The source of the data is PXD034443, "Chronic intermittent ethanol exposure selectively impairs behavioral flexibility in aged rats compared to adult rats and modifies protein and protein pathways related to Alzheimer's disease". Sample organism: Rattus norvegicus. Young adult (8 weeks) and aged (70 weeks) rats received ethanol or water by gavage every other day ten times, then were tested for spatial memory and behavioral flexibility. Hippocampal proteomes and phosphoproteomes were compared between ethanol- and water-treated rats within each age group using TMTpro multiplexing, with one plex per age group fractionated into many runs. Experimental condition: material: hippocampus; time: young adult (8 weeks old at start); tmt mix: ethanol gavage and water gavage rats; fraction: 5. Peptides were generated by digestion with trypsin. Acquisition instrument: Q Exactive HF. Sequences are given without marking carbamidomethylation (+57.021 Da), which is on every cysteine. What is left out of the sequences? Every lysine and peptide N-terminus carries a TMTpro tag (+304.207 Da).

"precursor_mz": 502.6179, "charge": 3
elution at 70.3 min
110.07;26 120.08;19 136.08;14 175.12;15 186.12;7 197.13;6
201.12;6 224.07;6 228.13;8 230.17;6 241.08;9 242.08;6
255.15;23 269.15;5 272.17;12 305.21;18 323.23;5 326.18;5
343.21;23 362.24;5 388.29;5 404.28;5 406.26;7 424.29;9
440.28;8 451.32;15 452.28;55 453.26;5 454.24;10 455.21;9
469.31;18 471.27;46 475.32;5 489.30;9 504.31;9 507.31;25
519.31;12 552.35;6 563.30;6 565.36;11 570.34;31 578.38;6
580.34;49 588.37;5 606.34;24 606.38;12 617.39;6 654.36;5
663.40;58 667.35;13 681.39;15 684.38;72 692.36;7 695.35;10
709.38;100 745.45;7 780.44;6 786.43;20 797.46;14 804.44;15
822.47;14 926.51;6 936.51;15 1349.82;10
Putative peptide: FQELNVQAPR, 0.99
Modified residues: only the fixed ones
Monoisotopic mass: 1504.8323 Da
Error: -0.3 ppm
Share of listed intensity explained: 58%
Backbone bonds with an ion: 9 of 9
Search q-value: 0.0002
Measured neutral mass: 1504.832 Da
Residues the ladder does not order: none
Matched peaks: 709.38: b3, 684.38: y6, 452.28: b1, 580.34: b2, 471.27: y4, 570.34: y5, 255.15: y2-17, 343.21: y3, 120.08: imm F, 305.21: cleaved tag, 681.39: a3, 175.12: y1, 936.51: b5, 797.46: y7, 822.47: b4, 667.35: y6-17, 272.17: y2, 454.24: y4-17, 424.29: a1, 228.13: internal LN, 692.36: b3-17, 926.51: y8, 780.44: y7-17, 552.35: a2, 453.26: y4-18, 326.18: y3-17